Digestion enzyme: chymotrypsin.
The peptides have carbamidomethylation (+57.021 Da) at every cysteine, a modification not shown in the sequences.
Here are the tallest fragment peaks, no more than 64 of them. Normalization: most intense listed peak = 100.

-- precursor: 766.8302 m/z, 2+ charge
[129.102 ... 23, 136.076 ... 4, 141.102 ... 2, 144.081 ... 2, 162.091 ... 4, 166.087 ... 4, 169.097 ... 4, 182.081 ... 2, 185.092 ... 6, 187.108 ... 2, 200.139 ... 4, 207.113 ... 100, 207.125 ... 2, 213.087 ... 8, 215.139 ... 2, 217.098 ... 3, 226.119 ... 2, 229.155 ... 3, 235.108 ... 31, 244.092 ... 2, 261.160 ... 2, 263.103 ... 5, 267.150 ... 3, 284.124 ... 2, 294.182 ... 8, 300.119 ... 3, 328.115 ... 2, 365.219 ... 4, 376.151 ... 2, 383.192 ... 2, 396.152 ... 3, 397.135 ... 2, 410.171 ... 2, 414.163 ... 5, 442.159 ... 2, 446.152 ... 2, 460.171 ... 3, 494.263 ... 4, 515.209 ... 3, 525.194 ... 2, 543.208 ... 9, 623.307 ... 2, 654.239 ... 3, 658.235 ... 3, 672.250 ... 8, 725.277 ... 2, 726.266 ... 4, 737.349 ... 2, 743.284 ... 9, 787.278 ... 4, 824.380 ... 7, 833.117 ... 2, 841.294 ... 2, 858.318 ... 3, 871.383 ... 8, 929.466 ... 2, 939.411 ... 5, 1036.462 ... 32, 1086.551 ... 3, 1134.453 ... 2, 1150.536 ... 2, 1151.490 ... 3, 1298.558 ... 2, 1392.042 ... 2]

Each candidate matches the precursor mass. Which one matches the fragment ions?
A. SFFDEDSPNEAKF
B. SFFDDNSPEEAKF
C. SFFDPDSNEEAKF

SFFDPDSNEEAKF (C).

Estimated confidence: confident, 99%
Fragment assignments: 166.087 is y1, 185.092 is int. DP-28, 200.139 is int. AK, 207.113 is a2, 213.087 is int. DP, 217.098 is b2-18, 235.108 is b2, 244.092 is int. NE, 263.103 is int. FD, 294.182 is y2, 300.119 is int. PDS, 328.115 is int. DPD, 365.219 is y3, 410.171 is int. FFD, 414.163 is int. PDSN, 446.152 is int. DSNE, 460.171 is int. SNEE, 494.263 is y4, 543.208 is int. PDSNE, 623.307 is y5, 672.250 is int. PDSNEE, 737.349 is y6, 824.380 is y7, 939.411 is y8, 1036.462 is y9, 1134.453 is y10-17, 1151.490 is y10, 1298.558 is y11